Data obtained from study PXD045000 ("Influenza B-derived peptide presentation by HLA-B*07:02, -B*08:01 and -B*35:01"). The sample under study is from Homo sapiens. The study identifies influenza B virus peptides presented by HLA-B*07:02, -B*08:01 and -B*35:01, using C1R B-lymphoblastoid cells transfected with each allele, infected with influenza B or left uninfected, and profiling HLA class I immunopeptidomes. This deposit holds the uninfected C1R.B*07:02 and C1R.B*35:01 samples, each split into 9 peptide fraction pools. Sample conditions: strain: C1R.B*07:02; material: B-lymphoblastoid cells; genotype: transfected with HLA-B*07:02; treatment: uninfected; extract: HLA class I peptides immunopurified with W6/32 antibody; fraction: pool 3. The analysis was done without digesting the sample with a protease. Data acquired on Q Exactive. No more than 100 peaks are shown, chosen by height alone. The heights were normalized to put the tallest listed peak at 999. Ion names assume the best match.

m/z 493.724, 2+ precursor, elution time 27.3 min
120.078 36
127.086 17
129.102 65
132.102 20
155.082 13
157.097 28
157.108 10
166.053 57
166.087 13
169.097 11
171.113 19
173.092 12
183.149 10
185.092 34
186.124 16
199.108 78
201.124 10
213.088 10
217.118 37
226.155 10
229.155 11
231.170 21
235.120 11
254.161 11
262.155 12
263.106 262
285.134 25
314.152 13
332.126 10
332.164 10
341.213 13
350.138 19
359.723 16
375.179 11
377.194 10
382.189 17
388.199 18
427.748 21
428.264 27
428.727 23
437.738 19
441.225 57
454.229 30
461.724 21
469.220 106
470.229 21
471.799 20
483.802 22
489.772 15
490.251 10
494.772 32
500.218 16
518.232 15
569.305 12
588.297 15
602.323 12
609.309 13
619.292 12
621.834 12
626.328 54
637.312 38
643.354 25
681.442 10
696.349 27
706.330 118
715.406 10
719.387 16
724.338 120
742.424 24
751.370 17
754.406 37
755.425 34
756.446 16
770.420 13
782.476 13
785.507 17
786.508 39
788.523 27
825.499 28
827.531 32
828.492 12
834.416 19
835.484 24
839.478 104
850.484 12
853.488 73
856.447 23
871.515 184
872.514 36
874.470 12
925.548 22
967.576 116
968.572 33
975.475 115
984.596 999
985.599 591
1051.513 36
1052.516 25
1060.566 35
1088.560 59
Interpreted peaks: y1 +M(ox) = 166.05, y2 +P = 263.11, y3 +S = 350.14, y5 +PA = 518.23, b2 +SP = 185.09, b3 +F = 332.16, b4 +H = 469.22, b6 +PA = 637.31, b7 +S = 724.34, y2-CH4SO = 199.11, y3-H2O = 332.13, y5-CH4SO = 454.23, y5-H2O = 500.22, b3-H2O = 314.15, b6-H2O = 619.29, b7-H2O = 706.33, a2 = 157.10, a4 = 441.23, a7 = 696.35, p-CH4SO++ = 461.72, PFH internal = 382.19, immonium F = 120.08
Possible identities:
#1 SPFHPASPM(ox) - 0.99
Modifications: oxidation on M9
Elemental formula: C44H63N11O13S
Calculated mass: 985.4328 Da
Intensity explained: 24%
Protein match: Migration and invasion-inhibitory protein (MIIP, Q5JXC2)
Location: 356-364
Neutral mass: 985.433 Da
Residues the ladder does not order: S1-P2, P5-A6